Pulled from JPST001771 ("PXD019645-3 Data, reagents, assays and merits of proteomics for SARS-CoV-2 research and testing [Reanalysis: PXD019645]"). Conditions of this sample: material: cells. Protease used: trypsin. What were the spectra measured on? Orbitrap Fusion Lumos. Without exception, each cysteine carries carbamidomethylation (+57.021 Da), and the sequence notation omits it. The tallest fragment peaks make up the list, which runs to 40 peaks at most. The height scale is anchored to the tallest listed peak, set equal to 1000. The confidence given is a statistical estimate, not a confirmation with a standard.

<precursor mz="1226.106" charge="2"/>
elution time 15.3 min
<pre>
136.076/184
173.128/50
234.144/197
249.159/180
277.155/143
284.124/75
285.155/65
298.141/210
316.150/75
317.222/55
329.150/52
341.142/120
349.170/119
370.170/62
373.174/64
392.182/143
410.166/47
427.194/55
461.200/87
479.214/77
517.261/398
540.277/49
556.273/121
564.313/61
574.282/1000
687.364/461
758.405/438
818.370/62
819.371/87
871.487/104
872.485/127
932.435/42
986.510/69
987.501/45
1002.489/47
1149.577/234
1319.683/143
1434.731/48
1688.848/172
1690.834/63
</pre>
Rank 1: YLDSLGNPSANGLYDLALGPADSK - confident, 99%
Molecular formula: C108H167N27O38
Theoretical neutral mass: 2450.1965 Da
Explained intensity: 87%
Backbone bonds with an ion: 14 of 23
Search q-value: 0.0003
Precursor neutral mass: 2450.197 Da
Peaks accounted for:
Y immonium: 136.076
y2: 234.144
a2: 249.159
b2: 277.155
int PAD: 284.124
int LGN: 285.155
int LDS-H2O: 298.141
int LDS: 316.150
int GPAD: 341.142
y3: 349.170
int NPSA: 370.170
int DSLG: 373.174
b3: 392.182
int PSANG: 427.194
b4-H2O: 461.200
b4: 479.214
y5: 517.261
int PSANGL: 540.277
y6-H2O: 556.273
y6: 574.282
y7: 687.364
y8: 758.405
y9: 871.487
y10: 986.510
y11: 1149.577
y13: 1319.683
y17: 1688.848